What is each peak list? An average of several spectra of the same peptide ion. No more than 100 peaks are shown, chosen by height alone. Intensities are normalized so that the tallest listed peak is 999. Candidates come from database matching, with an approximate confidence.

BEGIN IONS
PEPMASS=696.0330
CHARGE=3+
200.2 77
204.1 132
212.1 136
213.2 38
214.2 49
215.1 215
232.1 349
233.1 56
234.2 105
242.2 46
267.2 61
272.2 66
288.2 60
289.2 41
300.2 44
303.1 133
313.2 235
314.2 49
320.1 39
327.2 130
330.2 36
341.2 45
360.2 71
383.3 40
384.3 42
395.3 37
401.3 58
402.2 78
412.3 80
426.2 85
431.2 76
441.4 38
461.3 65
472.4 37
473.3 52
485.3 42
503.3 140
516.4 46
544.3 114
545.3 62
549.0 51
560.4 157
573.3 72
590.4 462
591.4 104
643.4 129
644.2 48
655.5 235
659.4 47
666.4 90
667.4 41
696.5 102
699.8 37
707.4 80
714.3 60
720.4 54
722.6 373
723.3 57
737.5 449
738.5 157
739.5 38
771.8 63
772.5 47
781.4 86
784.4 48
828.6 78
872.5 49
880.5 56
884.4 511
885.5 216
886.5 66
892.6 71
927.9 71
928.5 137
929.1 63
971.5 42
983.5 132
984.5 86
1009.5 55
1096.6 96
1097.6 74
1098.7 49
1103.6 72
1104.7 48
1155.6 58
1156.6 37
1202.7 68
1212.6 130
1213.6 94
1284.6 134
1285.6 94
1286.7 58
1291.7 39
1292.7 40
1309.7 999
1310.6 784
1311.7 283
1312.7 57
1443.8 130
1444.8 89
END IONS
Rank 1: AC[Carbamidomethyl]AQL[Label:13C(6)]VKPGGDVFFSTLNR
Confidence: 0.99
Also possible: none
Formula: C86[13C]6H146N26O27S | Calculated mass: 2085.0773 Da | Bond coverage: 12 of 18 | Source protein: Ubiquinone biosynthesis O-methyltransferase (ubiG, P17993) | Location: 144-162 | Protein's organism: Escherichia coli | Order not fixed by the main ion series: A1-C2, L5-K7, G10-D11, L17-R19
Interpreted peaks: y12+ at 1309.7; y12+ isotope at 1310.6; y7+ at 884.4; y5+ at 590.4; y6+ at 737.5; b2+ at 232.1; y12++ at 655.5; y7+ isotope at 885.5; b2-NH3+ at 215.1; y6+ isotope at 738.5; y4+ at 503.3; y17++ at 928.5; b3+ at 303.1; a2+ at 204.1; y8+ at 983.5; y11+ at 1212.6; y5+ isotope at 591.4; y11+ isotope at 1213.6; b13-H2O++ or y18-H2O+++ at 666.4; y8+ isotope at 984.5; y3+ at 402.2; y15++ at 828.6; b4+ at 431.2; b11+ at 1103.6; y5-NH3+ at 573.3; y16++ at 892.6; b12+ at 1202.7; y10+ at 1155.6; b11+ isotope at 1104.7; y3-H2O+ at 384.3; y4-H2O+ at 485.3; b10-NH3+ at 971.5; y10+ isotope at 1156.6

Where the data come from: The sample comes from Escherichia coli. Ions fragmented via HCD. Fragment tolerance: 0.5 m/z.